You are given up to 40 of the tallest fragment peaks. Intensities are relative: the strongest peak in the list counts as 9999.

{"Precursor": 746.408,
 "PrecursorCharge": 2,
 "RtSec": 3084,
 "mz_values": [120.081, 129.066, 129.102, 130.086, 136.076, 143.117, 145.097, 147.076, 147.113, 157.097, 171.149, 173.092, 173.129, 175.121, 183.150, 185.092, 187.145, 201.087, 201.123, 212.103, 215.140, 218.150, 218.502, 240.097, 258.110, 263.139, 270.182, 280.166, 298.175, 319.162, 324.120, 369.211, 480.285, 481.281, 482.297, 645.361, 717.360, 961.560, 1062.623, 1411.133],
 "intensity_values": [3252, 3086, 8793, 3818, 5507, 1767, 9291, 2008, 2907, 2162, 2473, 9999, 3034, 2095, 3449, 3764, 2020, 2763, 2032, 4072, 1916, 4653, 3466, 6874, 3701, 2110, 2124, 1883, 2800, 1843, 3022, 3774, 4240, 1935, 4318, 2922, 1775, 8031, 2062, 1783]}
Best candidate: TAEQTPLSALYVAK - strong
Formula: C67H110N16O22
Share of listed intensity explained: 55%
Backbone bonds with an ion: 6 of 13
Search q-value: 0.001
Fragment annotation: 129.102 y1-H2O | 130.086 y1-NH3 | 136.076 immonium Y | 145.097 a2 | 147.113 y1 | 173.092 b2 | 201.123 y2-NH3 | 218.150 y2 | 280.166 int. PLS-H2O | 298.175 int. PLS | 369.211 int. PLSA | 480.285 y4 | 481.281 y9²⁺ | 482.297 int. PLSAL | 645.361 int. PLSALY | 961.560 y9 | 1062.623 y10

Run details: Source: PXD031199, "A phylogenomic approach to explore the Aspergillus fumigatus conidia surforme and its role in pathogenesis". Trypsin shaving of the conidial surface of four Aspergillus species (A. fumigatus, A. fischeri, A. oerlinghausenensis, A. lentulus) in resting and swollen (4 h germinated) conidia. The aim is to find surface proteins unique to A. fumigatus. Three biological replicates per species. Enzyme: trypsin. Acquired on Q Exactive HF.